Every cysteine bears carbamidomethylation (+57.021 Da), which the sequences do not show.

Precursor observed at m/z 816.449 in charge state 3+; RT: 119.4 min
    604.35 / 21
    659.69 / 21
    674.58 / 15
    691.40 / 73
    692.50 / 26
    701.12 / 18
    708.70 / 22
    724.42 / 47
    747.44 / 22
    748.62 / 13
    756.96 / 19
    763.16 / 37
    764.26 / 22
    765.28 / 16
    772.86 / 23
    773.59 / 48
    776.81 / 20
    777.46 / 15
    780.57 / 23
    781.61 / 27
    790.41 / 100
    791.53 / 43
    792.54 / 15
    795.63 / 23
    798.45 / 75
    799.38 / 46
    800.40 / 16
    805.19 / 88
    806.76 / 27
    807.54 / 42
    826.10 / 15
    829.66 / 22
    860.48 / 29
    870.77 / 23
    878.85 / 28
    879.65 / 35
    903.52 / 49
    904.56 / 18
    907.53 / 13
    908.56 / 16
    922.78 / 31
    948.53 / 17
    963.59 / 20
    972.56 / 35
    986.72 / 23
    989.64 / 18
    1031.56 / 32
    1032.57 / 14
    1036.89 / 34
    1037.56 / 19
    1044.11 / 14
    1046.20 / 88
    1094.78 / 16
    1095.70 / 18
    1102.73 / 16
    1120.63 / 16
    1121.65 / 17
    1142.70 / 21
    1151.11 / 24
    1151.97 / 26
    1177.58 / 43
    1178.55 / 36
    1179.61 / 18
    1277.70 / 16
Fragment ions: 604.35 = y(5); 691.40 = y(6) +S; 790.41 = y(7) +V; 903.52 = y(8) +I; 1031.56 = y(9) +Q; 1095.70 = y(20)++; 798.45 = b(7); 772.86 = b(14)++; 829.66 = b(15)++ +I; 922.78 = b(17)++ +VS; 986.72 = b(18)++ +Q; 1044.11 = b(19)++ +D; 1094.78 = b(20)++ +T; 692.50 = y(6) isotope; 791.53 = y(7) isotope; 799.38 = b(7) isotope; 904.56 = y(8) isotope; 1032.57 = y(9) isotope
Possible sequences:
1. EKLAENLPPPEVVQIVSQDTIK: confident, 99%
Intensity explained: 34%
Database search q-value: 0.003
Neutral mass: 2446.325 Da
Stretches of unproven order: E1-K2, L3-L7, P8-V13, I21-K22

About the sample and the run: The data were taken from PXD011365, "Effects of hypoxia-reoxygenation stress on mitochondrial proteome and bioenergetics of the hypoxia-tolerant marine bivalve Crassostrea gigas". Sampled organism(s): Magallana gigas. Sample details: material: gill mitochondria; extract: phosphoprotein-enriched mitochondrial proteins. Protease for the digest: trypsin. The spectra were recorded with CID fragmentation. Fragment tolerance: 0.5 m/z.